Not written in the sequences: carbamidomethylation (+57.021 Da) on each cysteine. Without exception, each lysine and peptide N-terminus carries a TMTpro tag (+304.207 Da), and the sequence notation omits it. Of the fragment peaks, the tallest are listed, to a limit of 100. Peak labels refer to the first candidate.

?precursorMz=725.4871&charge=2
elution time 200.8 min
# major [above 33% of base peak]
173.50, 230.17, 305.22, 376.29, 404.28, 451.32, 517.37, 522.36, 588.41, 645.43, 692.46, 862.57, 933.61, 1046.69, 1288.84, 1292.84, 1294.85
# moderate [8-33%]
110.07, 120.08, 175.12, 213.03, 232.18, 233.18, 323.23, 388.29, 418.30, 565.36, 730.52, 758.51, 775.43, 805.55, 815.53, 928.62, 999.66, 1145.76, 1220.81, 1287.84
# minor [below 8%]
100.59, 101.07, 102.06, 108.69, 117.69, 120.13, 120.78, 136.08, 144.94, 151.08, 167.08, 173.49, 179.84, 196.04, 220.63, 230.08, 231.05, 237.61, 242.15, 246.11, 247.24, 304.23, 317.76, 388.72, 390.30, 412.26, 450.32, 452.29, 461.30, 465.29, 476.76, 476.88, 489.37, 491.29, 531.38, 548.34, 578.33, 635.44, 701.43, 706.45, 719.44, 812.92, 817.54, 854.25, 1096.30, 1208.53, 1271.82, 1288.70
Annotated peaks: 451.32 is y1 +K; 522.36 is y2 +A; 635.44 is y3 +L; 692.46 is y4 +G; 805.55 is y5 +I; 862.57 is y6 +G; 933.61 is y7 +A; 1046.69 is y8 +I; 404.28 is b1 +V; 517.37 is b2 +I; 588.41 is b3 +A; 645.43 is b4 +G; 758.51 is b5 +I; 815.53 is b6 +G; 928.62 is b7 +L; 999.66 is b8 +A; 376.29 is a1; 489.37 is a2; 730.52 is a5; 242.15 is int. IAG; 305.22 is whole tag
Top candidate: VIAGIGLAK 0.99
Mods: only the fixed ones
Error: +1.4 ppm
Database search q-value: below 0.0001
Neutral mass: 1448.960 Da

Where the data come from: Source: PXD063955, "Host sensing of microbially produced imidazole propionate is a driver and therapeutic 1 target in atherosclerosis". Derived from Mus musculus. The protease here was trypsin. Measured on Orbitrap Fusion (HCD).